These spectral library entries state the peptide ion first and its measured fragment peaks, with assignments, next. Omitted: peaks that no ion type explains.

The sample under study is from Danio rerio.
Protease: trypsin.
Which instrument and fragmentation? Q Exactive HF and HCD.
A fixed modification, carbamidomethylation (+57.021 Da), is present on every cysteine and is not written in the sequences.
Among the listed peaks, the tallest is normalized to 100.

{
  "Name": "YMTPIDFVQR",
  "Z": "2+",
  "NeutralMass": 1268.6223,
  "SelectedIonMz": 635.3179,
  "peaks": {"175.119": [14, "y1"], "267.117": [43, "a2"], "295.113": [28, "b2"], "396.156": [12, "b3"], "437.744": [27, "y7²⁺"], "479.263": [27, "y8-H2O²⁺"], "488.268": [29, "y8²⁺"], "549.313": [21, "y4"], "664.340": [50, "y5"], "777.419": [24, "y6"], "874.477": [100, "y7"], "975.524": [40, "y8"]}
}
Estimated confidence: 99%